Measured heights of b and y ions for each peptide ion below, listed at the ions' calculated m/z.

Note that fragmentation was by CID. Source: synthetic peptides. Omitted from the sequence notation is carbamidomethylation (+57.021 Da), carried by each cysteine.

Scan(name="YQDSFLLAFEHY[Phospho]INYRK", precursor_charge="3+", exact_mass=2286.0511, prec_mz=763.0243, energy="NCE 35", data=[(292.129,190,"b2"),(407.156,60,"b3"),(466.277,10,"y3"),(494.188,20,"b4"),(537.250,40,"y7^2+"),(580.320,30,"y4"),(601.771,10,"y8^2+"),(641.257,20,"b5"),(675.306,90,"y9^2+"),(676.320,60,"b11^2+"),(693.404,30,"y5"),(710.824,140,"y10^2+"),(754.341,30,"b6"),(767.366,10,"y11^2+"),(823.908,130,"y12^2+"),(867.425,20,"b7"),(897.442,100,"y13^2+"),(936.434,20,"y6"),(940.958,180,"y14^2+"),(998.472,999,"y15^2+"),(1062.501,70,"y16^2+"),(1073.493,10,"y7")])

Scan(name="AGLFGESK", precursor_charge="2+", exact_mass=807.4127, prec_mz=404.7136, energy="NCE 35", data=[(129.066,50,"b2"),(234.145,100,"y2"),(242.150,280,"b3"),(340.684,619,"y6^2+"),(363.187,20,"y3"),(369.195,30,"y7^2+"),(389.218,210,"b4"),(420.209,609,"y4"),(446.240,20,"b5"),(567.277,999,"y5"),(575.282,50,"b6"),(662.314,20,"b7"),(680.361,200,"y6"),(737.383,100,"y7")])

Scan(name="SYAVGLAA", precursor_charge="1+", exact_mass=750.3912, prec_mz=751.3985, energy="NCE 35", data=[(251.103,20,"b2"),(322.140,50,"b3"),(331.198,20,"y4"),(421.208,80,"b4"),(430.266,130,"y5"),(478.230,50,"b5"),(501.303,80,"y6"),(591.314,699,"b6"),(662.351,999,"b7")])

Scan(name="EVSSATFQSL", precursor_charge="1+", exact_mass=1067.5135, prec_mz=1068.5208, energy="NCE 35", data=[(347.193,85,"y3"),(474.219,73,"b5"),(494.261,183,"y4"),(575.267,231,"b6"),(595.309,341,"y5"),(666.346,122,"y6"),(722.336,475,"b7"),(753.378,231,"y7"),(840.410,609,"y8"),(850.394,999,"b8"),(937.426,865,"b9")])

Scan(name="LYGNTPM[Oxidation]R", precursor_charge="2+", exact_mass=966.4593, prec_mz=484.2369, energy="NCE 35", data=[(175.119,30,"y1"),(277.155,270,"b2"),(334.176,40,"b3"),(419.207,260,"y3"),(427.695,100,"y7^2+"),(448.219,60,"b4"),(520.255,110,"y4"),(549.267,50,"b5"),(634.298,60,"y5"),(691.319,999,"y6"),(793.355,10,"b7"),(854.383,70,"y7")])

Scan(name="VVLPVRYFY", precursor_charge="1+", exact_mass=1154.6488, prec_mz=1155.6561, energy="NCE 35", data=[(409.281,30,"b4"),(508.349,30,"b5"),(648.314,240,"y4"),(664.450,999,"b6"),(747.382,50,"y5"),(827.514,629,"b7"),(844.435,749,"y6"),(957.519,360,"y7"),(974.582,809,"b8"),(1056.588,30,"y8")])

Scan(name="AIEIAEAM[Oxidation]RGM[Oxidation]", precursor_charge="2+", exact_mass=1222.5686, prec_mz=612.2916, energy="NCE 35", data=[(185.128,125,"b2"),(223.075,100,"y2"),(314.171,387,"b3"),(379.176,350,"y3"),(399.168,112,"y7^2+"),(427.255,275,"b4"),(455.710,100,"y8^2+"),(498.292,325,"b5"),(501.258,87,"b9^2+"),(520.231,787,"y9^2+"),(526.211,475,"y4"),(529.769,87,"b10^2+"),(576.773,75,"y10^2+"),(597.248,450,"y5"),(627.335,200,"b6"),(698.372,275,"b7"),(726.291,899,"y6"),(797.328,999,"y7"),(845.407,275,"b8"),(910.412,637,"y8"),(1001.508,325,"b9"),(1039.455,275,"y9"),(1058.530,250,"b10")])

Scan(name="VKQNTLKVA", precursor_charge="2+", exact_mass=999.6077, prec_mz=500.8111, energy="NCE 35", data=[(189.123,50,"y2"),(228.171,70,"b2"),(317.218,60,"y3"),(356.229,30,"b3"),(387.229,10,"y7^2+"),(406.753,70,"b7^2+"),(430.302,50,"y4"),(451.277,50,"y8^2+"),(456.287,999,"b8^2+"),(470.272,60,"b4"),(531.350,20,"y5"),(645.393,40,"y6"),(684.404,110,"b6"),(773.452,130,"y7"),(812.499,130,"b7")])

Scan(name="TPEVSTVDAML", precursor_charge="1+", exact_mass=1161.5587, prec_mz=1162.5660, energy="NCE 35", data=[(427.219,42,"b4"),(449.206,14,"y4"),(514.251,70,"b5"),(615.298,42,"b6"),(714.367,211,"b7"),(736.355,42,"y7"),(829.394,478,"b8"),(835.423,56,"y8"),(900.431,464,"b9"),(964.466,14,"y9"),(1031.471,999,"b10"),(1061.518,14,"y10")])